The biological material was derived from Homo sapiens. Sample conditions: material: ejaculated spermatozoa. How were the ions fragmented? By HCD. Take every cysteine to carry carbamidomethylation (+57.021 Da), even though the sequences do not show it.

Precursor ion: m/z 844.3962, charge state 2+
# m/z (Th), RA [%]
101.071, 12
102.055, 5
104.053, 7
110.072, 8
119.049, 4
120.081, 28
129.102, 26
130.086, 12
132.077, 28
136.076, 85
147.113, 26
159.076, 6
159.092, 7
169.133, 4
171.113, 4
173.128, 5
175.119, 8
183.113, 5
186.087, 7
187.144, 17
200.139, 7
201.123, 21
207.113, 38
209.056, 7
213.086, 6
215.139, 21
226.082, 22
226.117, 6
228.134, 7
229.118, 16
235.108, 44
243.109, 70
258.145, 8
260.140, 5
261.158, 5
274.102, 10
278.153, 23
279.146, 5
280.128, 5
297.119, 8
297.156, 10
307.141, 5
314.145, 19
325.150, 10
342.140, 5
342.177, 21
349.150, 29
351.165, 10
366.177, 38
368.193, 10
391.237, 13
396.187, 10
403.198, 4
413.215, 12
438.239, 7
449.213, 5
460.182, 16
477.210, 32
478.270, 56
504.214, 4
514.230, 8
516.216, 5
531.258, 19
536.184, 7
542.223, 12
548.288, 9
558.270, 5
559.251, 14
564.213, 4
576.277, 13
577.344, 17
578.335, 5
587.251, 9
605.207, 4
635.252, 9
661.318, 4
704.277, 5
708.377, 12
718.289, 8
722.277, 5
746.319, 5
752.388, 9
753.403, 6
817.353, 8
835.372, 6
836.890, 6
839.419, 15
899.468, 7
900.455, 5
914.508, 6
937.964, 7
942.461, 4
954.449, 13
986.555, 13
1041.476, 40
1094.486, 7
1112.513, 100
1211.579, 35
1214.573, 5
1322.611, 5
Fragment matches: y1 = 147.113, y2 = 278.153, y3 = 391.237, y4 = 478.270, y6 = 708.377, y7 = 839.419, y8 = 954.449, y9 = 1041.476, y10 = 1112.513, y11 = 1211.579, b2 = 235.108, b3 = 349.150, b4 = 477.210, b5 = 576.277, y1-H2O = 129.102, y1-NH3 = 130.086, y2-H2O = 260.140, y12-NH3 = 1322.611, y12-H2O 2+ = 661.318, b4-NH3 = 460.182, b5-H2O = 558.270, b5-NH3 = 559.251, a2 = 207.113, a4 = 449.213, internal-AS = 159.076, internal-VA = 171.113, internal-SL-CO = 173.128, internal-SL-H2O = 183.113, internal-AN = 186.087, internal-QV-CO = 200.139, internal-SL = 201.123, internal-QV = 228.134, internal-NQ = 243.109, internal-VAS = 258.145, internal-ASD = 274.102, internal-ANQ = 314.145, internal-NQV = 342.177, internal-ANQV = 413.215, imm(Q) = 101.071, imm(M) = 104.053, imm(Y) = 136.076
Best match: YANQVASDMMVSLMK
Confidence: 99%
Lower-ranked matches: none
PTMs: none
Chemical formula: C71H118N18O23S3
Calculated monoisotopic mass: 1686.7779 Da
Mass error: -0.1 ppm
Intensity explained: 62%
Neutral mass: 1686.778 Da
Order taken from the database: Y1-A2, M10-V11